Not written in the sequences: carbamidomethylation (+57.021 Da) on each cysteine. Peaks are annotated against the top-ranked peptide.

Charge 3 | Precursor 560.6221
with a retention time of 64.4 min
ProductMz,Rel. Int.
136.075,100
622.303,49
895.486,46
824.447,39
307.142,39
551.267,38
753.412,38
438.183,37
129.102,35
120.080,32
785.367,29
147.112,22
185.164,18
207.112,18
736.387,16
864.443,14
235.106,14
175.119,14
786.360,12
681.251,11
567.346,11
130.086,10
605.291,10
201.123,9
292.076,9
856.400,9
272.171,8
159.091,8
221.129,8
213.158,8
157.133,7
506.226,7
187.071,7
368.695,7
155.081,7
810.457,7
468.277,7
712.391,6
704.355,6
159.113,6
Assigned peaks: {"129.10": "y1-H2O", "130.09": "y1-NH3", "136.08": "imm(Y)", "147.11": "y1", "185.16": "internal IV-CO", "187.07": "internal AD", "207.11": "internal AY-CO", "213.16": "internal IV", "235.11": "internal AY", "292.08": "internal MC", "307.14": "y2", "368.70": "b7-NH3^2", "438.18": "y3", "468.28": "b4", "551.27": "y4", "567.35": "b5", "622.30": "y5", "736.39": "b7-NH3", "753.41": "b7", "785.37": "y6", "824.45": "b8", "856.40": "y7", "895.49": "b9"}
Potential peptides: {"KPEIVADAAYAIMCK": "99%"}
Formula: C74H122N18O22S2; Precursor error: +1.3 ppm; Intensity explained: 78%; Cleavages seen: 10 of 14; Protein match: Hydroxysteroid dehydrogenase-like protein 2 (100117097, A0A7M7G8R7); Residues: 220-234; Protein's organism: Nasonia vitripennis

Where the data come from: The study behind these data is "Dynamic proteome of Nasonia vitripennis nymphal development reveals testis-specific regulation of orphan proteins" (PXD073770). Sample origin: Nasonia vitripennis. Digested with trypsin. Measurements were performed with Q Exactive HF as the instrument.